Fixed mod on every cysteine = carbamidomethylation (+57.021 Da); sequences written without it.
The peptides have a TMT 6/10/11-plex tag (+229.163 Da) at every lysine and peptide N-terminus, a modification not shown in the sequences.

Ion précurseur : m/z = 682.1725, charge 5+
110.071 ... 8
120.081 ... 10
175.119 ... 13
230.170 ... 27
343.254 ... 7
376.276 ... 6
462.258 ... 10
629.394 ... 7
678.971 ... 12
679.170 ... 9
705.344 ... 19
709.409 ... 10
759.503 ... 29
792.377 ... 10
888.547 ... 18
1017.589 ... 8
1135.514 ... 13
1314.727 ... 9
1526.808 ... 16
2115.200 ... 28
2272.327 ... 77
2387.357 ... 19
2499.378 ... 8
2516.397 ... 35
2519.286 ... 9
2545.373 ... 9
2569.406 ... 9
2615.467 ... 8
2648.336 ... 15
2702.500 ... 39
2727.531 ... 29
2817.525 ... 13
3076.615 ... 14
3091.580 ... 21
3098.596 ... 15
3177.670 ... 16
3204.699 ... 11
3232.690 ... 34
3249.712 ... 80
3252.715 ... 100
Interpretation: TMQDSVEDFKTKYEEEINKR
Certainty: secure, 99%
PTMs: only the fixed ones
Chemical formula: C138[13C]16H248N32[15N]4O47S
Theoretical neutral mass: 3405.8261 Da
Error: -0.0 ppm
Matched intensity: 48%
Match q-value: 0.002
Protein: Keratin, type II cytoskeletal 4 (KRT4, P19013)
Location: 215-234
Order not fixed by the main ion series: F9-E14, I17-K19
Assignments:
| m/z | ion |
|---|---|
| 120.081 | immonium F |
| 175.119 | y1 |
| 230.170 | intact tag |
| 462.258 | b2 |
| 629.394 | y3-NH3 |
| 705.344 | b4 |
| 759.503 | y4 |
| 792.377 | b5 |
| 888.547 | y5 |
| 1017.589 | y6 |
| 1135.514 | b8 |
| 2272.327 | y12 |
| 2387.357 | y13 |
| 2499.378 | y14-NH3 |
| 2516.397 | y14 |
| 2519.286 | b15 |
| 2615.467 | y15 |
| 2648.336 | b16 |
| 2702.500 | y16 |
| 2817.525 | y17 |
| 3076.615 | y19 |

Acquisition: Sample origin: Homo sapiens. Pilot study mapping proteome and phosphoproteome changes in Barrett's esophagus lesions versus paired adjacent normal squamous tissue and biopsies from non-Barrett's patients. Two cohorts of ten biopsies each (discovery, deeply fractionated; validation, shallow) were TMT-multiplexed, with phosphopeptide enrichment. Recorded for this sample: material: esophageal biopsy; multiplexed: Barrett's esophagus, paired adjacent normal and non-Barrett's control biopsies. The proteins underwent trypsin digestion. These spectra were measured on Q Exactive HF-X. Processing: isotope clusters collapsed and converted to charge 1; other peaks left as measured.